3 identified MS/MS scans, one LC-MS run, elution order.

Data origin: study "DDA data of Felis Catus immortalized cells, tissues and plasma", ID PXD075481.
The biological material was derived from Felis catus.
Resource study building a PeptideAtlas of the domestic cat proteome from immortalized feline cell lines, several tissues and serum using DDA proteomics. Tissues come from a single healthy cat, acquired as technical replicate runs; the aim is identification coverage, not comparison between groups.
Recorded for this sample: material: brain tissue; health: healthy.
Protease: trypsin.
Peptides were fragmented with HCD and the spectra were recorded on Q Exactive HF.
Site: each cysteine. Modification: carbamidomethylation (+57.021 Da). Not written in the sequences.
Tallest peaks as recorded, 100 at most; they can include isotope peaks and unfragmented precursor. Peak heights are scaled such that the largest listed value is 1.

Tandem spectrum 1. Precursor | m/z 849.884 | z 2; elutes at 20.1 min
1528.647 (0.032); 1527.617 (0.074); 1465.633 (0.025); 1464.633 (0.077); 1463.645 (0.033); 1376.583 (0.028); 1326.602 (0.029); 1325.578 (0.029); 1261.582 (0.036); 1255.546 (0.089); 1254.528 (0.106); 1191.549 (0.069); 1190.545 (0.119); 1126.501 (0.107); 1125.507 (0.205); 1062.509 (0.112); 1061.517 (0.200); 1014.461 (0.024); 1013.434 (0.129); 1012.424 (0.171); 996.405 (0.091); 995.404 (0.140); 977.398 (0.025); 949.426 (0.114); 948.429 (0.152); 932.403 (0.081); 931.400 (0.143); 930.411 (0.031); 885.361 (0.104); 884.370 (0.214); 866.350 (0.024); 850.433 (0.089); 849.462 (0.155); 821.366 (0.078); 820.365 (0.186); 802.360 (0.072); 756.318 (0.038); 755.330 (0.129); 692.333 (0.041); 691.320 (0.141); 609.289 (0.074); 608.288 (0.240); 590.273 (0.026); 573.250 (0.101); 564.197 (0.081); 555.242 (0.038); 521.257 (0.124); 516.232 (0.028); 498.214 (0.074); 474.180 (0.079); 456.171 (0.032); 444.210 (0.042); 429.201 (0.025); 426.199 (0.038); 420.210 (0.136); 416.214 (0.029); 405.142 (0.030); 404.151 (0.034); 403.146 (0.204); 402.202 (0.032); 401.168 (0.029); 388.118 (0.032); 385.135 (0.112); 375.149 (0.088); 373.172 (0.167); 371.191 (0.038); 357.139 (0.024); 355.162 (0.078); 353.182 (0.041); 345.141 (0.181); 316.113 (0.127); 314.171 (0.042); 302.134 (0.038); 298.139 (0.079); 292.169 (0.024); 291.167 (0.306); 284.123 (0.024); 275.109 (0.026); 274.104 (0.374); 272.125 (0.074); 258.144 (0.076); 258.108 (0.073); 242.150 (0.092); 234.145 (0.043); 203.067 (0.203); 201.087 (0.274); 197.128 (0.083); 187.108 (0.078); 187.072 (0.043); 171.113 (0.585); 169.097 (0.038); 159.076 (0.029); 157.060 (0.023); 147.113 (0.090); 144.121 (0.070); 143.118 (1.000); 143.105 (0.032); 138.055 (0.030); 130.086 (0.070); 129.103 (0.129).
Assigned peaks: 147.113 = y1 | 234.145 = y2 | 291.167 = y3 | 420.210 = y4 | 521.257 = y5 | 608.288 = y6 | 755.330 = y7 | 884.370 = y8 | 1012.424 = y9 | 1125.507 = y10 | 1325.578 = y12 | 171.113 = b2 | 258.144 = b3 | 373.172 = b4 | 444.210 = b5 | 573.250 = b6 | 1464.633 = b14 | 129.103 = y1-18 | 130.086 = y1-17 | 402.202 = y4-18 | 590.273 = y6-18 | 820.365 = y8-64 | 866.350 = y8-18 | 948.429 = y9-64 | 995.404 = y9-17 | 1061.517 = y10-64 | 1463.645 = y14-64 | 355.162 = b4-18 | 426.199 = b5-18 | 555.242 = b6-18 | 143.118 = a2 | 416.214 = a5 | 159.076 = DA-28 internal | 169.097 = VS-18 internal | 187.072 = DA internal | 187.108 = VS internal | 201.087 = AE internal | 203.067 = SD internal | 242.150 = LQ internal | 258.108 = QE internal | 274.104 = SDA internal | 284.123 = VSD-18 internal | 302.134 = VSD internal | 314.171 = AEL internal | 316.113 = DAE internal | 353.182 = ELQ-18 internal | 371.191 = ELQ internal | 375.149 = STEG internal | 403.146 = SDAE internal | 405.142 = QEM(+15.99) internal | 429.201 = DAEL internal | 144.121 = a2 13C | 275.109 = SDA internal 13C | 292.169 = y3 13C | 404.151 = SDAE internal 13C | 609.289 = y6 13C | 821.366 = y8-64 13C | 949.426 = y9-64 13C | 996.405 = y9-17 13C | 1013.434 = y9 13C | 1465.633 = b14 13C
Sequence: AVSDAELQEM(+15.99)STEGSK as its M+1 isotope
Assignment confidence: 0.99
Runners-up: nothing close
Mods: oxidation on M10
Matched intensity: 73%

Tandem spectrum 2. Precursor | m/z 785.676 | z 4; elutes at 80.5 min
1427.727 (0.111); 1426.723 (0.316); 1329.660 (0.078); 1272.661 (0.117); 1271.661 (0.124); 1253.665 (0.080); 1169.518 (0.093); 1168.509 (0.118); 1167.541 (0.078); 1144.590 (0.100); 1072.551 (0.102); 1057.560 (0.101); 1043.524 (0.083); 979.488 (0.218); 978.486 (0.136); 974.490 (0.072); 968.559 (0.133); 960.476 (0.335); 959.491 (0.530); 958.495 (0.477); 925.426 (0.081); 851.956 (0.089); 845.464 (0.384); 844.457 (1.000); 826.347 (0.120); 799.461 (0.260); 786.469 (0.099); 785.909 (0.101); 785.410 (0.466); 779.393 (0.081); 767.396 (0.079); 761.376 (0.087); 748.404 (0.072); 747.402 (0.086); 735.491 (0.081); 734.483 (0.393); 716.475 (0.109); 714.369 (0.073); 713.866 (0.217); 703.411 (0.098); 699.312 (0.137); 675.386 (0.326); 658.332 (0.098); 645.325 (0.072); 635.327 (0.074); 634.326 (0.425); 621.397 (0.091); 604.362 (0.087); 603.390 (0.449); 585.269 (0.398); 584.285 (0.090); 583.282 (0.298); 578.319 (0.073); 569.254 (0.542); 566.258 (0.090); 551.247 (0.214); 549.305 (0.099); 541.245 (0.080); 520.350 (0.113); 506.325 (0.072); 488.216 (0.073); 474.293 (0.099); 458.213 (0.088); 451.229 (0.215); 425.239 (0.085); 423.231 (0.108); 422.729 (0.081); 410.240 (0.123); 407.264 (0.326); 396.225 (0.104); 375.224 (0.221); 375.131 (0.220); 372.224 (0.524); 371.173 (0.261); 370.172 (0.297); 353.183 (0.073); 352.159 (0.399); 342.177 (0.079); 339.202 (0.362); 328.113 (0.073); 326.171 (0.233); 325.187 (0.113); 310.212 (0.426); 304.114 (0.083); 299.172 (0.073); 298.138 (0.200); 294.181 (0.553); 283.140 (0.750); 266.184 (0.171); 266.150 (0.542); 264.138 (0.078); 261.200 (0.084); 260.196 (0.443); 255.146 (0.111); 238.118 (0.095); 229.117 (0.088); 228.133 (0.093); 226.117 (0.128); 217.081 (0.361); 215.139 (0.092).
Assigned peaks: 260.196 = y2 | 375.224 = y3 | 474.293 = y4 | 634.326 = y5 | 747.402 = y6 | 844.457 = y7 | 422.729 = y7^2 | 958.495 = y8 | 1057.560 = y9 | 1144.590 = y10 | 1329.660 = y12 | 1426.723 = y13 | 713.866 = y13^2 | 217.081 = b2 | 304.114 = b3 | 569.254 = b6 | 779.393 = b8 | 978.486 = b10 | 1271.661 = b13 | 551.247 = b6-18 | 761.376 = b8-18 | 960.476 = b10-18 | 1253.665 = b13-18 | 266.150 = PPA internal | 283.140 = PGQ internal | 294.181 = PPV internal | 310.212 = PVI internal | 325.187 = NPL internal | 339.202 = PIQ internal | 353.183 = SPPA internal | 370.172 = PGQS internal | 371.173 = PLC internal | 375.131 = CVD internal | 396.225 = LPGQ internal | 407.264 = PPVI internal | 410.240 = APIQ internal | 488.216 = LCVD internal | 520.350 = PPVIL internal | 583.282 = PGQSVN internal | 585.269 = PLCVD internal | 621.397 = PPVILT internal | 261.200 = y2 13C | 423.231 = y7^2 13C | 584.285 = PGQSVN internal 13C | 635.327 = y5 13C | 714.369 = y13^2 13C | 748.404 = y6 13C | 845.464 = y7 13C | 959.491 = y8 13C | 979.488 = b10 13C | 1272.661 = b13 13C | 1427.727 = y13 13C
Sequence: TDSPPAPIQAPPVILTLPGQSVNPLCVDIK as its M+2 isotope
Assignment confidence: 0.99
Runners-up: nothing close
Mods: only the fixed ones
Matched intensity: 64%

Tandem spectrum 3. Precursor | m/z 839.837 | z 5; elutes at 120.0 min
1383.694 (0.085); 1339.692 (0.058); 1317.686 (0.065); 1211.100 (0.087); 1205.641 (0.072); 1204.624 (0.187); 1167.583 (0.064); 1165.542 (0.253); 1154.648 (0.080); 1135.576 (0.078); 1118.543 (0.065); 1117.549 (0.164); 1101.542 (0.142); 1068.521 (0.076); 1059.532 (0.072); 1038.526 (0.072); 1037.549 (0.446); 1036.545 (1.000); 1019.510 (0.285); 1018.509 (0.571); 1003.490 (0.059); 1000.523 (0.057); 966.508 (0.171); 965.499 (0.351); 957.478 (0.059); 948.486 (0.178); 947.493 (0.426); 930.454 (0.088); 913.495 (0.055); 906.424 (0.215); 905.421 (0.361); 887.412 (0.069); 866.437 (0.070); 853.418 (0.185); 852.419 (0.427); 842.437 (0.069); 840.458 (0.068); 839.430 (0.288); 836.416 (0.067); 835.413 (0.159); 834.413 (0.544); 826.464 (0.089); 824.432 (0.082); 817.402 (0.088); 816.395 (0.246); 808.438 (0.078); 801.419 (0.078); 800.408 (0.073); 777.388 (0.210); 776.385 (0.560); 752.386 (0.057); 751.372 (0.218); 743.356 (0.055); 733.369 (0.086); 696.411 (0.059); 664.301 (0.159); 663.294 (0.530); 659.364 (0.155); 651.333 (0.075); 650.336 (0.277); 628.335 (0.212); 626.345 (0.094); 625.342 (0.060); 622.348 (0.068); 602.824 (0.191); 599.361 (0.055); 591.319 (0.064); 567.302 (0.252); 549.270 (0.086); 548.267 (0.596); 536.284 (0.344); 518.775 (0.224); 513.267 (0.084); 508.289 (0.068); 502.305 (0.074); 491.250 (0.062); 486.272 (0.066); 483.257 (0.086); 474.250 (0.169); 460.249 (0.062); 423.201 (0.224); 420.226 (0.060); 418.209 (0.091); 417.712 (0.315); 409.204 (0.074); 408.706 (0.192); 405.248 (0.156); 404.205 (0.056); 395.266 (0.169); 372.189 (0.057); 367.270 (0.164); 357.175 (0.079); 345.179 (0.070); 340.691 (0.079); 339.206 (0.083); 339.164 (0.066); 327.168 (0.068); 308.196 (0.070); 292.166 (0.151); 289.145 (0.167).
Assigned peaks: 491.250 = y4 | 548.267 = y5 | 663.294 = y6 | 776.385 = y7 | 905.421 = y8 | 1018.509 = y9 | 1165.542 = y10 | 1003.490 = y17^2 | 1117.549 = y19^2 | 423.201 = b4 | 536.284 = b5 | 650.336 = b6 | 751.372 = b7 | 852.419 = b8 | 965.499 = b9 | 483.257 = b9^2 | 1036.545 = b10 | 518.775 = b10^2 | 567.302 = b11^2 | 1204.624 = b12 | 602.824 = b12^2 | 659.364 = b13^2 | 372.189 = y3-18 | 887.412 = y8-18 | 1101.542 = y10-64 | 866.437 = y15-17^2 | 930.454 = y16-18^2 | 733.369 = b7-18 | 834.413 = b8-18 | 417.712 = b8-18^2 | 947.493 = b9-18 | 474.250 = b9-18^2 | 508.289 = a5 | 824.432 = a8 | 339.164 = VEQ-18 internal | 345.179 = ISSG internal | 357.175 = VEQ internal | 395.266 = PALI internal | 418.209 = b8-18^2 13C | 549.270 = y5 13C | 651.333 = b6 13C | 664.301 = y6 13C | 777.388 = y7 13C | 835.413 = b8-18 13C | 836.416 = b8-18 13C2 | 853.418 = b8 13C | 906.424 = y8 13C | 966.508 = b9 13C | 1019.510 = y9 13C | 1037.549 = b10 13C
Sequence: AVDHINTTIAPALISSGLSVVEQEKLDNLM(+15.99)LELDGTENK as its M+1 isotope
Assignment confidence: 0.95
Runners-up: nothing close
Mods: oxidation on M30
Matched intensity: 72%